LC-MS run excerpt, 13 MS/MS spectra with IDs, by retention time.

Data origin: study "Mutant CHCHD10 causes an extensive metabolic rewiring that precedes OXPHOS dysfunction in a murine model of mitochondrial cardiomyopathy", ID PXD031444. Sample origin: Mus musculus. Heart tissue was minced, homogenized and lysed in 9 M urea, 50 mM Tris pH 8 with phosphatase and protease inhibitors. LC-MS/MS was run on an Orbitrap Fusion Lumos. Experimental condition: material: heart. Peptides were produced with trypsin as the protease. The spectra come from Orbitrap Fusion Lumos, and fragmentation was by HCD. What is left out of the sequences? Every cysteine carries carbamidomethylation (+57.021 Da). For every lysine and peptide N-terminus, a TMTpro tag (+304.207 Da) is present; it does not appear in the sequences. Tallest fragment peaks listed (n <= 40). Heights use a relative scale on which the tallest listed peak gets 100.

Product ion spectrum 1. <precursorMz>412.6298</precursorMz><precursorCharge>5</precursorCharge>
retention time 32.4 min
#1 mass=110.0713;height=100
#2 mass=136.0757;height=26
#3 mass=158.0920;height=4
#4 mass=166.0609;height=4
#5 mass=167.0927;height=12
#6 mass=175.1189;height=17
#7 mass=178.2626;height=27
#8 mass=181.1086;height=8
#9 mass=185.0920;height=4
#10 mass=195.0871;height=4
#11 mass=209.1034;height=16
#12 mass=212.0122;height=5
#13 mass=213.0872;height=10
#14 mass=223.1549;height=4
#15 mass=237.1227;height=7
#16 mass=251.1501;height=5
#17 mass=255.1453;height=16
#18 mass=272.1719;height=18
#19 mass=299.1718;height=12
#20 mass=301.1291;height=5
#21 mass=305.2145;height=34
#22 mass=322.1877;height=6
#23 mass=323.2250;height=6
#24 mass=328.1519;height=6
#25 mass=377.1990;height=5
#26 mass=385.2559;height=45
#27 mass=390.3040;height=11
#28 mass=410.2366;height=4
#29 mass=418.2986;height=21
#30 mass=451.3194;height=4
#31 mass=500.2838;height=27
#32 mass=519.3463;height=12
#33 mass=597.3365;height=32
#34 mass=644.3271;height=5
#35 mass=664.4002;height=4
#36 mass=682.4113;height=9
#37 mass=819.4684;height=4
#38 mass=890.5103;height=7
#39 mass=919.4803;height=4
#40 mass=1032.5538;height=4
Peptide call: LTYHAHLQGHPDLPR (0.99)
Formula: C87[13C]7H144N26[15N]2O24; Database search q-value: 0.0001; Neutral mass: 2058.113 Da; Stretches of unproven order: Q8-H10
Assigned peaks: 110.0713 [imm H], 136.0757 [imm Y], 158.0920 [y1-NH3], 167.0927 [int GH-CO], 175.1189 [y1], 181.1086 [int HA-CO], 185.0920 [int PD-CO], 195.0871 [int GH], 209.1034 [int HA], 213.0872 [int PD], 223.1549 [int HL-CO], 251.1501 [int HL], 255.1453 [y2-NH3], 272.1719 [y2], 299.1718 [y5^2], 301.1291 [int YH], 305.2145 [whole tag], 322.1877 [int AHL], 385.2559 [y3], 390.3040 [a1], 410.2366 [b4^2], 418.2986 [b1], 500.2838 [y4], 519.3463 [b2], 597.3365 [y5], 664.4002 [b3-H2O], 682.4113 [b3], 819.4684 [b4], 890.5103 [b5], 919.4803 [y8], 1032.5538 [y9]

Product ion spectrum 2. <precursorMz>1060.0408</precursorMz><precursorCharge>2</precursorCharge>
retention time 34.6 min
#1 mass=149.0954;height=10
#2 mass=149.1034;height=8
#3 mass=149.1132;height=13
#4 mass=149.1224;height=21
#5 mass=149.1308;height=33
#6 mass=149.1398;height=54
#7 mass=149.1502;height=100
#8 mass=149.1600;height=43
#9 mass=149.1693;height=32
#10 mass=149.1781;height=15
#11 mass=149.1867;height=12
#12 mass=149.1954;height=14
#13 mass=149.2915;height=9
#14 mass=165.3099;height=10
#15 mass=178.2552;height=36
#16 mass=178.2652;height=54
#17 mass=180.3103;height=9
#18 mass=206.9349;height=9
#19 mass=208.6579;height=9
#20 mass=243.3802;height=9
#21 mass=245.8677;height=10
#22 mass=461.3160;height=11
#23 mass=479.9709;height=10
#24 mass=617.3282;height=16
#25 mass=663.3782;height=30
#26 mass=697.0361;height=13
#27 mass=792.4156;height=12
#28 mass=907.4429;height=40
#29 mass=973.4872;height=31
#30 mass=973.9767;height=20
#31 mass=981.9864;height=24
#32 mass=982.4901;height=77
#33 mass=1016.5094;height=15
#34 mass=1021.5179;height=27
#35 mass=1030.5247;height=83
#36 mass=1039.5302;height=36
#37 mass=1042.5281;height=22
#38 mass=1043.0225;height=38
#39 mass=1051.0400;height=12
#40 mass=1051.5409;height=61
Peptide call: RSDEDYLYREELAR (0.90)
Formula: C85[13C]7H144N24[15N]2O31; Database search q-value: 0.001; Neutral mass: 2118.067 Da; Stretches of unproven order: S2-D3, Y6-R9, E10-R14
Assigned peaks: 461.3160 [b1], 617.3282 [y5], 663.3782 [b3], 792.4156 [b4], 907.4429 [b5], 1051.0400 [prec-H2O^2], 1051.5409 [prec-NH3^2]

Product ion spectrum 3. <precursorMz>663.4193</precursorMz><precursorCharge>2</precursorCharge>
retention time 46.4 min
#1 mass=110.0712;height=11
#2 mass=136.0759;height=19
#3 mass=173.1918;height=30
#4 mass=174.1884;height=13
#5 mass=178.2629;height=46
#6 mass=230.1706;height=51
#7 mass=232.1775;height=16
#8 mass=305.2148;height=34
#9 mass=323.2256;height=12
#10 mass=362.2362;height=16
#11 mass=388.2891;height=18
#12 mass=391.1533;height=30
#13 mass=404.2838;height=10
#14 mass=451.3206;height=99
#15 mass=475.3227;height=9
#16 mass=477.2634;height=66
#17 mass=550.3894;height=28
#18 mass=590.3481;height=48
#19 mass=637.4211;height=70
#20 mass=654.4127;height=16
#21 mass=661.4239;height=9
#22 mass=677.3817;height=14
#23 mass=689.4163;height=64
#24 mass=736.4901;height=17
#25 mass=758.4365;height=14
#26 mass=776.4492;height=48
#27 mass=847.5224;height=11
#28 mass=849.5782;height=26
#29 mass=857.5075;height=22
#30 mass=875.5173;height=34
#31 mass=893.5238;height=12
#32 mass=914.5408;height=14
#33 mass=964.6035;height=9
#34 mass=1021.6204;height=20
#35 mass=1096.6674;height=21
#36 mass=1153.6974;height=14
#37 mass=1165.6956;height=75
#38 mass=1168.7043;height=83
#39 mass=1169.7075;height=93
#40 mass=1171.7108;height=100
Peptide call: GDLVSVK (0.99)
Formula: C47[13C]14H106N10[15N]4O17; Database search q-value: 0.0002; Neutral mass: 1324.824 Da; Stretches of unproven order: none
Assigned peaks: 305.2148 [whole tag], 362.2362 [b1], 451.3206 [y1], 477.2634 [b2], 550.3894 [y2], 590.3481 [b3], 637.4211 [y3], 654.4127 [prec-H2O^2], 661.4239 [a4], 689.4163 [b4], 736.4901 [y4], 758.4365 [b5-H2O], 776.4492 [b5], 847.5224 [a6], 849.5782 [y5], 857.5075 [b6-H2O], 875.5173 [b6], 964.6035 [y6]

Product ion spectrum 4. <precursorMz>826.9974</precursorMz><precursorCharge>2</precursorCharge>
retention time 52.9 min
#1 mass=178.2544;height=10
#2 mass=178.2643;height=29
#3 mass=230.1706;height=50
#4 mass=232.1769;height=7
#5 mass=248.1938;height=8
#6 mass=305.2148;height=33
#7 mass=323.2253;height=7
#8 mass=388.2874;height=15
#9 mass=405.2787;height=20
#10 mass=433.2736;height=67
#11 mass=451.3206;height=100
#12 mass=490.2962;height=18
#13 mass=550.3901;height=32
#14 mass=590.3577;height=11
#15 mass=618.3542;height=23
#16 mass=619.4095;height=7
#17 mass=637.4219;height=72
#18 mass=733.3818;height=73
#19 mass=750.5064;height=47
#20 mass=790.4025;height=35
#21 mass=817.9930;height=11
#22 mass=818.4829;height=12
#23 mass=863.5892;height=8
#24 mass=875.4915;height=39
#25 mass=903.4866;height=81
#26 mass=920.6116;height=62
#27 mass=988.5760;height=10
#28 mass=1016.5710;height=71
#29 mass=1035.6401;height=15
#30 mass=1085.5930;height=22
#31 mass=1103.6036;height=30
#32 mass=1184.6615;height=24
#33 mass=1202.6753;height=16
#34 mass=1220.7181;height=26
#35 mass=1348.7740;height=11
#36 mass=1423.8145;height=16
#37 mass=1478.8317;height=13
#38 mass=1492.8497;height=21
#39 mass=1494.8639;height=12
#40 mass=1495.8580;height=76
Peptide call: QGQDGLLSVK (0.99)
Formula: C60[13C]14H127N15[15N]4O22; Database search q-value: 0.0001; Neutral mass: 1651.980 Da; Stretches of unproven order: none
Assigned peaks: 305.2148 [whole tag], 405.2787 [a1], 433.2736 [b1], 451.3206 [y1], 490.2962 [b2], 550.3901 [y2], 590.3577 [a3], 618.3542 [b3], 619.4095 [y3-H2O], 637.4219 [y3], 733.3818 [b4], 750.5064 [y4], 790.4025 [b5], 817.9930 [prec-H2O^2], 818.4829 [prec-NH3^2], 863.5892 [y5], 875.4915 [a6], 903.4866 [b6], 920.6116 [y6], 988.5760 [a7], 1016.5710 [b7], 1035.6401 [y7], 1085.5930 [b8-H2O], 1103.6036 [b8], 1184.6615 [b9-H2O], 1202.6753 [b9], 1220.7181 [y9]

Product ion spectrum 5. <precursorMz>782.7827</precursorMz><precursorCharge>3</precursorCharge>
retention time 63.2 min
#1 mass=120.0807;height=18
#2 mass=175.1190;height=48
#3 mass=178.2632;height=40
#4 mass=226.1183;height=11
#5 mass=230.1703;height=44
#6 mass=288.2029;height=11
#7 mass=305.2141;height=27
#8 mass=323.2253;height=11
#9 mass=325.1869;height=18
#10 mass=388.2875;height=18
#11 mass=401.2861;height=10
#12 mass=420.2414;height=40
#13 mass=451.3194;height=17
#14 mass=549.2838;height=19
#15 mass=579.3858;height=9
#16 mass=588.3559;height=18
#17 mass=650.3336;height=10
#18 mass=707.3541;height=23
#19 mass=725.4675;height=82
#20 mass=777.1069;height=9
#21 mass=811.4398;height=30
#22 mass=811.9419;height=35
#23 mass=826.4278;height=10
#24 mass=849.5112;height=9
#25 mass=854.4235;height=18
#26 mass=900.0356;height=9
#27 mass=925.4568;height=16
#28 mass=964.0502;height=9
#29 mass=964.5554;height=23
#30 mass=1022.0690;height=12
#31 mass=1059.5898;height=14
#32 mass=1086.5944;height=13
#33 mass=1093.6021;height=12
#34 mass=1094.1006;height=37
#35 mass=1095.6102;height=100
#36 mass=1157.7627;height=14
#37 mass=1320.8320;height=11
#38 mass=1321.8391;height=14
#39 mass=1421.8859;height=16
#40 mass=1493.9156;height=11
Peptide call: DETGFATYKPQVIIR (0.99)
Formula: C95[13C]14H174N22[15N]4O30; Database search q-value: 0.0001; Neutral mass: 2345.326 Da; Stretches of unproven order: P10-V12
Assigned peaks: 120.0807 [imm F], 175.1190 [y1], 226.1183 [int PQ], 288.2029 [y2], 305.2141 [whole tag], 325.1869 [int PQV], 401.2861 [y3], 420.2414 [b1], 549.2838 [b2], 579.3858 [y7^2], 650.3336 [b3], 707.3541 [b4], 725.4675 [y6], 777.1069 [prec-NH3^3], 811.4398 [b9^2], 811.9419 [b9^2 M+1], 826.4278 [a5], 854.4235 [b5], 925.4568 [b6], 964.0502 [y14^2], 1157.7627 [y7], 1320.8320 [y8], 1321.8391 [y8 M+1], 1421.8859 [y9]

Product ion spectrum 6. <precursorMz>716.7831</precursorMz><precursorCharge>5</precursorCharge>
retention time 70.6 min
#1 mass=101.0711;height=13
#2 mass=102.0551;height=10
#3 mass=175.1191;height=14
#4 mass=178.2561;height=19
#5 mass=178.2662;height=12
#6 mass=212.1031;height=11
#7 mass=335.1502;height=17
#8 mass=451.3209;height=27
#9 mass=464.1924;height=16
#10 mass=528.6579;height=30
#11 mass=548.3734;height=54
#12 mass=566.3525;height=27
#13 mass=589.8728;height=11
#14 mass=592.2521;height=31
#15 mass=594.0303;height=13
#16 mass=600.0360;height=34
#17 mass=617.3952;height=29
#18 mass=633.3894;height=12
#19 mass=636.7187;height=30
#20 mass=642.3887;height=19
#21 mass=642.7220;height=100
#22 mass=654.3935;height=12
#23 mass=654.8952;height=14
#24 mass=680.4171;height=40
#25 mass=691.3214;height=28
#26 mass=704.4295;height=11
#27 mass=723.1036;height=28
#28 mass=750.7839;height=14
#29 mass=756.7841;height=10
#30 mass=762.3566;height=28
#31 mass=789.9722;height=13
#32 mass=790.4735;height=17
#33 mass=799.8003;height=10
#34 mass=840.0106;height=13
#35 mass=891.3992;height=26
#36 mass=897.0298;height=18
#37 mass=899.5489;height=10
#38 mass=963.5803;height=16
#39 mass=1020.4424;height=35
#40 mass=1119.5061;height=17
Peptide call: KKM(+15.99)ESDLTQLQTEVEEAVQECR (0.90)
Formula: C132[13C]21H258N34[15N]6O52S2; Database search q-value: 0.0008; Neutral mass: 3578.879 Da; Stretches of unproven order: K1-E13
Assigned peaks: 101.0711 [imm Q], 102.0551 [imm E], 175.1191 [y1], 335.1502 [y2], 464.1924 [y3], 592.2521 [y4], 691.3214 [y5], 762.3566 [y6], 891.3992 [y7], 1020.4424 [y8], 1119.5061 [y9]

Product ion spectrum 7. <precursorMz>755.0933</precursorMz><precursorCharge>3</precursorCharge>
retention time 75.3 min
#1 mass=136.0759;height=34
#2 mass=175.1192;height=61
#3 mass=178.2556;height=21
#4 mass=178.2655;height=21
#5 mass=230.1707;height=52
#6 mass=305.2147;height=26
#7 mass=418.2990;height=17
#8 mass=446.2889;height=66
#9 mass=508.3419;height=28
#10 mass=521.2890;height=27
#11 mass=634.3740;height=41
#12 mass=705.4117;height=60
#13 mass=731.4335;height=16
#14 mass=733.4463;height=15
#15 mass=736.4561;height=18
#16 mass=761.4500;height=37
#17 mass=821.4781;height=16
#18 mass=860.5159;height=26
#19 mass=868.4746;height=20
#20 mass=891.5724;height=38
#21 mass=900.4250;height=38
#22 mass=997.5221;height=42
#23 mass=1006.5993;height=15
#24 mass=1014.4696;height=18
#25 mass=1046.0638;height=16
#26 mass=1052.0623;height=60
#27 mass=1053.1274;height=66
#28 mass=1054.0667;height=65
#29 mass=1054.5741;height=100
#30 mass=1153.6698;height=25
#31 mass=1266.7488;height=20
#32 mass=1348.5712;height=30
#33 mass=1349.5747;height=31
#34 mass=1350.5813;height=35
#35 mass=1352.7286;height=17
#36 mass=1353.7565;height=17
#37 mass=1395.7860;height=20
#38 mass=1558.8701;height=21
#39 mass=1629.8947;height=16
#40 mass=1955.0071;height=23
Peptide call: SELAYEIFDKGQVR (0.99)
Formula: C90[13C]14H165N21[15N]4O30; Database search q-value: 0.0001; Neutral mass: 2262.258 Da; Stretches of unproven order: S1-E2, K10-V13
Assigned peaks: 136.0759 [imm Y], 175.1192 [y1], 305.2147 [whole tag], 446.2889 [y5^2], 521.2890 [b2], 634.3740 [b3], 705.4117 [b4], 868.4746 [b5], 891.5724 [y5], 997.5221 [b6], 1006.5993 [y6], 1153.6698 [y7], 1266.7488 [y8], 1395.7860 [y9], 1558.8701 [y10], 1629.8947 [y11]

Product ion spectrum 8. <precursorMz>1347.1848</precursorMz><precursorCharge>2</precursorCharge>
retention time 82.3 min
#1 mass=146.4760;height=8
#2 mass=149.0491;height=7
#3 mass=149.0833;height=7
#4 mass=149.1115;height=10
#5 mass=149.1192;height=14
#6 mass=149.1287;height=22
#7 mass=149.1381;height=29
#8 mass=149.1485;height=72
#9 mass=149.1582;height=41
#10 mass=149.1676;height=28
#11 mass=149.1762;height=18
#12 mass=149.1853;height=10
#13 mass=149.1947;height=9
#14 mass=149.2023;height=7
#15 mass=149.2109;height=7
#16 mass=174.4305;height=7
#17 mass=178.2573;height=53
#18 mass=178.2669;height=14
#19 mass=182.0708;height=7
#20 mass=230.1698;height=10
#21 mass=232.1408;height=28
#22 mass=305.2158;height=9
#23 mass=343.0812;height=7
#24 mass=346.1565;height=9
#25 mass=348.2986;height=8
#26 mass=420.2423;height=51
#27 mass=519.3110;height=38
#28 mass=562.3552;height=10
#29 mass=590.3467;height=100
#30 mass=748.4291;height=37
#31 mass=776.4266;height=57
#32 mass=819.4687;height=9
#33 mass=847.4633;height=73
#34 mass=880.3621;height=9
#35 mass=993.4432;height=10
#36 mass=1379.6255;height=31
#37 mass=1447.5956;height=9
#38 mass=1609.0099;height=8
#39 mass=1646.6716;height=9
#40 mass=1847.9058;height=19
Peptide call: DVAWAPSIGLPTSTIASCSQDGR (0.90)
Formula: C109[13C]7H186N30[15N]2O39S; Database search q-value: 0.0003; Neutral mass: 2692.355 Da; Stretches of unproven order: P6-L10, P11-T14, A16-D21, G22-R23
Assigned peaks: 232.1408 [y2], 305.2158 [whole tag], 420.2423 [b1], 519.3110 [b2], 562.3552 [a3], 590.3467 [b3], 748.4291 [a4], 776.4266 [b4], 819.4687 [a5], 847.4633 [b5], 880.3621 [y8], 993.4432 [y9], 1379.6255 [y13]

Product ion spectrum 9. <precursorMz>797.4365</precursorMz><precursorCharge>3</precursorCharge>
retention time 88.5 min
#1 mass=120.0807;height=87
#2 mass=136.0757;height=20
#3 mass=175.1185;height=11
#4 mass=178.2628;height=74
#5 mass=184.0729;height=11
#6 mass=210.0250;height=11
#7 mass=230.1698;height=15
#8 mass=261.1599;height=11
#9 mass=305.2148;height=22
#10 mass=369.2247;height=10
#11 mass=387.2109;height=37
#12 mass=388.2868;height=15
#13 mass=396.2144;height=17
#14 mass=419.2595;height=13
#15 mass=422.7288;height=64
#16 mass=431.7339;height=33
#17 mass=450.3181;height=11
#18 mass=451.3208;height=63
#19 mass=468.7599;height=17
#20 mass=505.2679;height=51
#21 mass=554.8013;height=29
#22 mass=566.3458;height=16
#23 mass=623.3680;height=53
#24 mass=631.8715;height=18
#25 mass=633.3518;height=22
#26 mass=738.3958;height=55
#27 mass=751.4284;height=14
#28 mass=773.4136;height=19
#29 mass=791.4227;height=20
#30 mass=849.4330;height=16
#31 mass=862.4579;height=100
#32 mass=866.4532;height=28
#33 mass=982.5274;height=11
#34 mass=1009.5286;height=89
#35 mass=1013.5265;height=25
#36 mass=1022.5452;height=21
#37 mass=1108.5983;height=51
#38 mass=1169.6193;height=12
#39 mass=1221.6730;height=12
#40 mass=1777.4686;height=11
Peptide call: NVDGTAFVIFGVQDGDK (0.99)
Formula: C95[13C]14H170N22[15N]4O33; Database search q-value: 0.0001; Neutral mass: 2389.288 Da; Stretches of unproven order: V2-D3, G4-T5, G11-V12
Assigned peaks: 120.0807 [imm F], 261.1599 [int IF], 305.2148 [whole tag], 419.2595 [b1], 451.3208 [y1], 566.3458 [y2], 623.3680 [y3], 633.3518 [b3], 738.3958 [y4], 773.4136 [b5-H2O], 791.4227 [b5], 849.4330 [y5-NH3], 862.4579 [b6], 866.4532 [y5], 1009.5286 [b7], 1022.5452 [y7], 1108.5983 [b8], 1169.6193 [y8], 1221.6730 [b9]

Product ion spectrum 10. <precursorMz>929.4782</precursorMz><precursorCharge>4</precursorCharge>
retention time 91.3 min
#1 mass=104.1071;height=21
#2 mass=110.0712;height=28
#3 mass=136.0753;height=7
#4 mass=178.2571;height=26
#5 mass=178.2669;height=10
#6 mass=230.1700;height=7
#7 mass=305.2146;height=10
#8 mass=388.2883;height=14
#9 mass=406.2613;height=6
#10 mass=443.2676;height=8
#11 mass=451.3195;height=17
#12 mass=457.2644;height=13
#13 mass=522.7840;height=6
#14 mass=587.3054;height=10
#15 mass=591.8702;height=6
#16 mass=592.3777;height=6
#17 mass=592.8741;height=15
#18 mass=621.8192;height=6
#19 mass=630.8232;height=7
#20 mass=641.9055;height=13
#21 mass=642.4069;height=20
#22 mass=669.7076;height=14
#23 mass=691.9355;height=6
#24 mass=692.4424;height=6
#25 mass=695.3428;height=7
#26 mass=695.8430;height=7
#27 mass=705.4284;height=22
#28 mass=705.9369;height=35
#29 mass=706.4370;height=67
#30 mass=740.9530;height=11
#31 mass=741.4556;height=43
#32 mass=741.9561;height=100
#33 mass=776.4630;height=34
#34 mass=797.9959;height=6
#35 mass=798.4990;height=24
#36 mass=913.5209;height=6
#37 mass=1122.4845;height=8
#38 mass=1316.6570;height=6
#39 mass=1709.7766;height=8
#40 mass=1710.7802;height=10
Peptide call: TWLAHMESELAKPIVYDSCNSEEIQR (0.90)
Formula: C150[13C]14H258N38[15N]4O51S2; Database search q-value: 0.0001; Neutral mass: 3713.884 Da; Stretches of unproven order: W2-L3, L10-K12, P13-D17, S18-R26
Assigned peaks: 110.0712 [imm H], 136.0753 [imm Y], 305.2146 [whole tag], 406.2613 [b1], 457.2644 [b5^2], 522.7840 [b6^2], 587.3054 [b7^2], 621.8192 [b8-H2O^2], 630.8232 [b8^2], 695.3428 [b9^2], 695.8430 [b9^2 M+1], 705.4284 [b3], 776.4630 [b4], 913.5209 [b5], 1122.4845 [y9], 1709.7766 [y14], 1710.7802 [y14 M+1]

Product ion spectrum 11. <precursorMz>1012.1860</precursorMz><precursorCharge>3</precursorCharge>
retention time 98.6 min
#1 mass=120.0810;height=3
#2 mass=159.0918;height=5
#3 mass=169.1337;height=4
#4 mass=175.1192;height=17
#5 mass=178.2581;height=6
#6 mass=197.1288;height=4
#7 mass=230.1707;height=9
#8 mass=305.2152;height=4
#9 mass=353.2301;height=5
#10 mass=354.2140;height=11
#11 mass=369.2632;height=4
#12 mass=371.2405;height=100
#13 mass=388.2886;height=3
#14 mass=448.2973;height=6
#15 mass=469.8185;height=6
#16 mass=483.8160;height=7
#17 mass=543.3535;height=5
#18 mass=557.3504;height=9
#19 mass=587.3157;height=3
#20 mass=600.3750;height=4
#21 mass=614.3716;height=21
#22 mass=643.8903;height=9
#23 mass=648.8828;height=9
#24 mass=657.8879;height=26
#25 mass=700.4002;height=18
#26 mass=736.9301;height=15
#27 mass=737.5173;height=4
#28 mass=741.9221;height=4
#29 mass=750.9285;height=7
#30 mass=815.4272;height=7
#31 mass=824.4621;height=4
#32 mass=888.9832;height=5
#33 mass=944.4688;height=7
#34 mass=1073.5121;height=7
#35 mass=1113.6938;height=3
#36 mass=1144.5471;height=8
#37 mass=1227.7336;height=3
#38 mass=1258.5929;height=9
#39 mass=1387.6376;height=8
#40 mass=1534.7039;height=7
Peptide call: KASAFNSWFENAEEDLTDPVR (0.99)
Formula: C123[13C]14H206N30[15N]4O43; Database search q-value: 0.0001; Neutral mass: 3033.536 Da; Stretches of unproven order: A2-S3, T17-D18, P19-V20
Assigned peaks: 120.0810 [imm F], 159.0918 [imm W], 169.1337 [int PV-CO], 175.1192 [y1], 197.1288 [int PV], 305.2152 [whole tag], 353.2301 [y3-H2O], 354.2140 [y3-NH3], 369.2632 [b1^2], 371.2405 [y3], 448.2973 [b3^2], 483.8160 [b4^2], 557.3504 [b5^2], 587.3157 [y5], 614.3716 [b6^2], 648.8828 [b7-H2O^2], 657.8879 [b7^2], 700.4002 [y6], 737.5173 [b1], 741.9221 [b8-H2O^2], 750.9285 [b8^2], 815.4272 [y7], 824.4621 [b9^2], 888.9832 [b10^2], 944.4688 [y8], 1073.5121 [y9], 1113.6938 [b5], 1144.5471 [y10], 1227.7336 [b6], 1258.5929 [y11], 1387.6376 [y12], 1534.7039 [y13]

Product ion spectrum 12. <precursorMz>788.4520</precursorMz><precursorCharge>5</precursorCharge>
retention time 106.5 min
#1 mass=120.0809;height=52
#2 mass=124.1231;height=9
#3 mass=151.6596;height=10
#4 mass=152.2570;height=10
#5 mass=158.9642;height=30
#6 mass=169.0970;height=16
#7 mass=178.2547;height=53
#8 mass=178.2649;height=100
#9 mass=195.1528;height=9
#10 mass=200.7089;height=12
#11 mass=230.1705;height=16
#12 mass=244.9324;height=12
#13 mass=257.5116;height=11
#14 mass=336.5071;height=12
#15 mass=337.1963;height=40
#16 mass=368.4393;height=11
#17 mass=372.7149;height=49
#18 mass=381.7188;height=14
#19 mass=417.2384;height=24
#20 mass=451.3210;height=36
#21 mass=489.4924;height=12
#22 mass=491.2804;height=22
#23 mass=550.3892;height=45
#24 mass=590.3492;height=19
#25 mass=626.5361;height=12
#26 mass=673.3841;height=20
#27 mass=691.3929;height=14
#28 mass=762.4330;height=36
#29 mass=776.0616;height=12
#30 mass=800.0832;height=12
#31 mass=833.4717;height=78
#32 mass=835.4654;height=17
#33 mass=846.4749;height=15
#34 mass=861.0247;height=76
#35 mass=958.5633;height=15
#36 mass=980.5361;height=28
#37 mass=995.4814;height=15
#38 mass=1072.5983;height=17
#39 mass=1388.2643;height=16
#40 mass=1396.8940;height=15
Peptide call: ADVTAAFPALGTDQISELIPGKEELNVVK (0.90)
Formula: C159[13C]21H296N36[15N]6O54; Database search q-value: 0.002; Neutral mass: 3937.224 Da; Stretches of unproven order: A1-D2, P8-I19, P20-V27
Assigned peaks: 120.0809 [imm F], 169.0970 [int PA], 451.3210 [y1], 491.2804 [b2], 550.3892 [y2], 590.3492 [b3], 673.3841 [b4-H2O], 691.3929 [b4], 762.4330 [b5], 833.4717 [b6], 861.0247 [y10^2], 980.5361 [b7]

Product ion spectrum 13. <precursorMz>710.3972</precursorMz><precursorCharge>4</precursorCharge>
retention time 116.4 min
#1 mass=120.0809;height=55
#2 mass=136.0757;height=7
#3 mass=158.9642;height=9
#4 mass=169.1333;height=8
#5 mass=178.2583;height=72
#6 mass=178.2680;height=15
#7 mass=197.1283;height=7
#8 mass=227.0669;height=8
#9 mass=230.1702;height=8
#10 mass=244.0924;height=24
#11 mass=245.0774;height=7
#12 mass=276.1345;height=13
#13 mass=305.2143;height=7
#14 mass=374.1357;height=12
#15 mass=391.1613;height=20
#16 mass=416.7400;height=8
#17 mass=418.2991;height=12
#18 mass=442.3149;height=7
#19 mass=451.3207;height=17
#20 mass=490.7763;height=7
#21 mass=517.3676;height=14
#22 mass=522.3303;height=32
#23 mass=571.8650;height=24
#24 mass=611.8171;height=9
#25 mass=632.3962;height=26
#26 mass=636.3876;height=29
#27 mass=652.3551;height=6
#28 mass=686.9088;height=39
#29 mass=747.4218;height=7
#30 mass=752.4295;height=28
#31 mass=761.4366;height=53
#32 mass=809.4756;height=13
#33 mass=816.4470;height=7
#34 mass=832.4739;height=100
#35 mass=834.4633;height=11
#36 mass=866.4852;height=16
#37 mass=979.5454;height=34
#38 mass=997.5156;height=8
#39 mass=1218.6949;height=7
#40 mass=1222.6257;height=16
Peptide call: LVDEAFQDLMTEVCKK (0.99)
Formula: C107[13C]21H211N23[15N]6O37S2; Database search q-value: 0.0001; Neutral mass: 2837.560 Da; Stretches of unproven order: none
Assigned peaks: 120.0809 [imm F], 227.0669 [int DE-H2O], 244.0924 [int QD], 245.0774 [int DE], 276.1345 [int FQ], 305.2143 [whole tag], 391.1613 [int FQD], 418.2991 [b1], 442.3149 [y2^2], 451.3207 [y1], 517.3676 [b2], 522.3303 [y3^2], 571.8650 [y4^2], 632.3962 [b3], 636.3876 [y5^2], 686.9088 [y6^2], 752.4295 [y7^2], 761.4366 [b4], 832.4739 [b5], 866.4852 [y9^2], 979.5454 [b6], 1222.6257 [b8]